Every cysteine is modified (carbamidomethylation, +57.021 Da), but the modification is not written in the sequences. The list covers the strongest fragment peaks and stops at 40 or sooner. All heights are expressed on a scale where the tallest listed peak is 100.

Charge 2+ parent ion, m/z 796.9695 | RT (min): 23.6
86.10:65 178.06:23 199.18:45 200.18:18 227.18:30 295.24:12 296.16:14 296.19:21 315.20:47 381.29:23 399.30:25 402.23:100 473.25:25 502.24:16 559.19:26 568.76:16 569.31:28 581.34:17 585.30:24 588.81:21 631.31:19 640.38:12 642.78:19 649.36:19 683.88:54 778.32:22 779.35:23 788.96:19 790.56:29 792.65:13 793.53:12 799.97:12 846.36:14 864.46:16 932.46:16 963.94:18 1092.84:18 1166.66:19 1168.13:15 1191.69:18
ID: LLSISNTLHLVSPAK (90%)
Monoisotopic mass: 1591.9297 Da; Intensity explained: 42%; Cleavages seen: 5 of 14; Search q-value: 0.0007; Observed mass: 1591.924 Da; Residues the ladder does not order: S5-V11, P13-K15
Interpreted peaks: 402.23 -> y4 | 86.10 -> immonium L/I | 683.88 -> y13++ | 315.20 -> y3 | 199.18 -> a2 | 227.18 -> b2 | 296.19 -> b3-H2O | 1166.66 -> y11 | 1191.69 -> b11 | 640.38 -> y12++

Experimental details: Digested with trypsin. The data were collected using CID fragmentation.